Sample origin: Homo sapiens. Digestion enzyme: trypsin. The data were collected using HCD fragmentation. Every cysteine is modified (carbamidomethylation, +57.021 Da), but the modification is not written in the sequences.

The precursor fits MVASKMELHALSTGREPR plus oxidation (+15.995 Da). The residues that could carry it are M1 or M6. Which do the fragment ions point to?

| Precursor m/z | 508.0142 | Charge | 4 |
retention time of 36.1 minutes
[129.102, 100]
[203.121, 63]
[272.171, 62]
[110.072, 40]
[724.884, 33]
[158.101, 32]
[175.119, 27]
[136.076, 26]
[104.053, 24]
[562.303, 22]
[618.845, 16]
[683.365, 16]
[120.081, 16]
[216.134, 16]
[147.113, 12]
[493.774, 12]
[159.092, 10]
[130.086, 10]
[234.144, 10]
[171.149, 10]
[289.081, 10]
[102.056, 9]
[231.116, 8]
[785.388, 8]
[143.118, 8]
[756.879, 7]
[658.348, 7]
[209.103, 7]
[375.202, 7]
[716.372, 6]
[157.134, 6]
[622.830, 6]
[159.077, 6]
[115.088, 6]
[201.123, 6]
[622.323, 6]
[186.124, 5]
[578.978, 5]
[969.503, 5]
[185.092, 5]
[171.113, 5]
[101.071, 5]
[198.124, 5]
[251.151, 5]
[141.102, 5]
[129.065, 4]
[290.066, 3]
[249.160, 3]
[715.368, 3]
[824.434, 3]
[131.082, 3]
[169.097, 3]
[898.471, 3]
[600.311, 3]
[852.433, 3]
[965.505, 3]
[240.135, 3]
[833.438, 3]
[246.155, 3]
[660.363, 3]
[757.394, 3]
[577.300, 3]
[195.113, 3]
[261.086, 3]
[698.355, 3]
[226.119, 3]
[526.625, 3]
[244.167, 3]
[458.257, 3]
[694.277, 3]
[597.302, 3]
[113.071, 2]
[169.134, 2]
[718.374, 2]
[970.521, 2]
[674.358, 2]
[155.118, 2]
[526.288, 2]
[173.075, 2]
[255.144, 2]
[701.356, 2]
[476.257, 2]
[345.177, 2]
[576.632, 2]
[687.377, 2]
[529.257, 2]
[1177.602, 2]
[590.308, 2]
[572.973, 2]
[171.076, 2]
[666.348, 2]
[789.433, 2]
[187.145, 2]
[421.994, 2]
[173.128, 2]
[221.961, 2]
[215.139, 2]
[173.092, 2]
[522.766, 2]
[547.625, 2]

Supporting ion data: b2 at 231.116, y16+++ at 600.311 and y13++ at 756.879. Fit: M6, not M1. Modification site M6, peptide MVASKM[+15.9949]ELHALSTGREPR.

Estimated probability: 99%
Assignments:
imm. E	102.056
imm. M	104.053
imm. H	110.072
y1	175.119
a2	203.121
b2	231.116
y2-NH3	255.144
y2	272.171
y10+++	375.202
y8++	458.257
y9++	493.774
y14+++	547.625
y10++	562.303
y15+++	576.632
y5-NH3	597.302
y16+++	600.311
y11++	618.845
y12-H2O++	674.358
y12++	683.365
y6-NH3	698.355
y13-CH4SO++	724.884
y13++	756.879
y7-NH3	785.388
y8-NH3	898.471
y9-NH3	969.503